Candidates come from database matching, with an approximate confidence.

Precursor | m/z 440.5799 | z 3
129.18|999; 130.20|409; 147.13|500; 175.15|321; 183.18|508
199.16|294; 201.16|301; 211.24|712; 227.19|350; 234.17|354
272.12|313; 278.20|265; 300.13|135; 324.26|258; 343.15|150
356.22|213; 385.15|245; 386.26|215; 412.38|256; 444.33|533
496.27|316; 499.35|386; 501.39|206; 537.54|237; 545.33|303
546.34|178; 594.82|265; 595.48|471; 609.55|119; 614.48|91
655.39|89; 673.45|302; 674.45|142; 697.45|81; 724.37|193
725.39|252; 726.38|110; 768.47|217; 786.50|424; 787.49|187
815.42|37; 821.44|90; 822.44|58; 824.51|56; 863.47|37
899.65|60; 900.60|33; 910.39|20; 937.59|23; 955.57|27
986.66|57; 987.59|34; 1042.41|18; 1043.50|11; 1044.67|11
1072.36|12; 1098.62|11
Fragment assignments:
- y1-H2O, 129.18
- y1, 147.13
- b4++, 211.24
- y2, 234.17
- b6++, 324.26
- y4, 444.33
- y10++, 537.54
- y5, 545.33
- y11++, 594.82
- y6-H2O, 655.39
- y6, 673.45
- y6 isotope, 674.45
- y7-H2O, 768.47
- y7, 786.50
- y7 isotope, 787.49
- y8, 899.65
- y8 isotope, 900.60
- b9-H2O, 955.57
- y9, 986.66
- y9 isotope, 987.59
Suggested sequence: MDSSILKTPLSK
Match probability: 99%
Chemical formula: C57H102N14O19S
Theoretical neutral mass: 1318.7166 Da
Error: +0.9 ppm
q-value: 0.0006
Protein: Abnormal spindle-like microcephaly-associated protein homolog (Aspm, Q8CJ27)
Location: 608-619
Measured neutral mass: 1318.718 Da
Residues whose order the peaks leave open: P9-L10

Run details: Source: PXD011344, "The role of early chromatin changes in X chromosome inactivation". Organism: Mus musculus. Conditions of this sample: strain: TX1072 female embryonic stem cell line or derived clone; material: embryonic stem cell nuclear extract; extract: anti-FLAG immunoprecipitation, on-bead digest. The sample was digested using trypsin. Instrument = Orbitrap Fusion; fragmentation = HCD. Expect fragment mass errors of up to 0.5 m/z.